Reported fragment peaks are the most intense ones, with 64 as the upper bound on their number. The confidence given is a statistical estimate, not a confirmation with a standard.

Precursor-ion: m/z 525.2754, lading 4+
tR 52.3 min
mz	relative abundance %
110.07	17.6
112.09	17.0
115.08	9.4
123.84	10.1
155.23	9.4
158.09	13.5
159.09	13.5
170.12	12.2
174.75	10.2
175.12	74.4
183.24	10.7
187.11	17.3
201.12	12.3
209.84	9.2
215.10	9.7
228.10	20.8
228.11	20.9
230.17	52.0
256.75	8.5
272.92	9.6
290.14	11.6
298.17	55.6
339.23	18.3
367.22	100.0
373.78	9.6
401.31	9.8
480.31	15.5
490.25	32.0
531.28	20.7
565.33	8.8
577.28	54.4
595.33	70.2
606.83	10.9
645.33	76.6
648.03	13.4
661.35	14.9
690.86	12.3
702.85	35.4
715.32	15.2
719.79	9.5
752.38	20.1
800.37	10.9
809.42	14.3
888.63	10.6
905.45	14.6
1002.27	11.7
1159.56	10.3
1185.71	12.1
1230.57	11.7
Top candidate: [TMT6plex]-HLDVDLDRQSLSSIDR
Assignment confidence: 0.99
Mods: a TMT 6/10/11-plex tag on the N-terminus
Chemical formula: C85[13C]4H149N26[15N]O31
Precursor mass error: -13.9 ppm
Bonds covered: 12 of 15
Taxon: Mus musculus
Fragment annotation: y1 (175.12); y2 (290.14); y4 (490.25); y5 (577.28); y8 (905.45); y9^2 (531.28); y11^2 (645.33); y12^2 (702.85); y13^2 (752.38); b1 (367.22); b2 (480.31); b3 (595.33); b3^2 (298.17); b5 (809.42); b9^2 (661.35); y1-17 (158.09); y10-17 (1159.56); a1 (339.23); internal DV-28 (187.11); internal SL (201.12); internal DV (215.10); H immonium (110.07); R-17 immonium (112.09); intact tag (230.17)

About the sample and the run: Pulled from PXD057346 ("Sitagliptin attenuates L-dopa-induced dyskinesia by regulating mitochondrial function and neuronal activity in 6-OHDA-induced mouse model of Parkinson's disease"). The sample comes from Mus musculus. The peptides result from digestion with trypsin. The peptide ions were fragmented by HCD; the mass spectrometer was Orbitrap Exploris 240.